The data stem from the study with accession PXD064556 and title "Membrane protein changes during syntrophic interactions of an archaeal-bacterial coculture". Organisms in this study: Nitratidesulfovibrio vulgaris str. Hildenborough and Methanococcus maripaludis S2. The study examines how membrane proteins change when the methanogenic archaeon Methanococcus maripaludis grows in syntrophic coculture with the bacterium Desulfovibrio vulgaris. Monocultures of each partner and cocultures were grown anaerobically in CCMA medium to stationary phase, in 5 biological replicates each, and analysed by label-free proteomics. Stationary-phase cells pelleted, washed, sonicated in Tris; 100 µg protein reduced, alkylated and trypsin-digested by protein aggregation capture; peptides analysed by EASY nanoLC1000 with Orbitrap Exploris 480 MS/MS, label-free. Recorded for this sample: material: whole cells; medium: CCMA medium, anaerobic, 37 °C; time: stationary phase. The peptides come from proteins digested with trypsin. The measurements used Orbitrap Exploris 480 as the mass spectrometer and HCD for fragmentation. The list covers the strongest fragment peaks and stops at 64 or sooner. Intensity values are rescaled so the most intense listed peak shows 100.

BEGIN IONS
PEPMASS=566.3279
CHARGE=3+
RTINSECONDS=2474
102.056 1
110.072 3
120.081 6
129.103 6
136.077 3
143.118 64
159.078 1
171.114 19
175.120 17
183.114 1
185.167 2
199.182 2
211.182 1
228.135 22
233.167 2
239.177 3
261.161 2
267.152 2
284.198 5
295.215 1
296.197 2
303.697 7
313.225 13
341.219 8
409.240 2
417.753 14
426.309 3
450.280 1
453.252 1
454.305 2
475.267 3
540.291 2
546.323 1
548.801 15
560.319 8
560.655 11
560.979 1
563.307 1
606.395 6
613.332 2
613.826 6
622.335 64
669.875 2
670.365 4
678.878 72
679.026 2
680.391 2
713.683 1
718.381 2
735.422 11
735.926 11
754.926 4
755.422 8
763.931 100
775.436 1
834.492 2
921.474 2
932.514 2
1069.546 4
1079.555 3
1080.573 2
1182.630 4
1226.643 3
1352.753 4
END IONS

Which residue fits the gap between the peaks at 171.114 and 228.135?
Gap of 57.021 observed, consistent with residue mass 57.021 for glycine (G).

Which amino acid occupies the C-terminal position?
Arginine, i.e. R.

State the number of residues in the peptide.
A total of 14 residues.

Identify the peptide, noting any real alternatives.
GLGLIFFDLDRFKR (99%)

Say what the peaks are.
imm(F) (120.081); a2+ (143.118); b2+ (171.114); y1+ (175.120); b3+ (228.135); internal IF-CO (233.167); internal IF (261.161); internal LGL (284.198); y4++ (303.697); a4+ (313.225); b4+ (341.219); y6-NH3++ (409.240); y6++ (417.753); a5+ (426.309); y3+ (450.280); b5+ (454.305); y7++ (475.267); y8-NH3++ (540.291); y8++ (548.801); p-H2O+++ (560.319); p-NH3+++ (560.655); y9-H2O++ (613.332); y9-NH3++ (613.826); y9++ (622.335); y10-H2O++ (669.875); y10-NH3++ (670.365); y10++ (678.878); y11++ (735.422); y11++ iso1 (735.926); y12-H2O++ (754.926); y12-NH3++ (755.422); y12++ (763.931); y6+ (834.492); y9-NH3+ (1226.643)

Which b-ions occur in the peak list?
b2, b3, b4 and b5.

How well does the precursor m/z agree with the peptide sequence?
The calculated m/z comes out at 566.3226, for an error of +9.3 ppm.

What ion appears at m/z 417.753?
What appears at m/z 417.753 is y6++, namely the last 6 residues (LDRFKR), charge 2+.

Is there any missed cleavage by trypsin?
2 (after R11 and K13).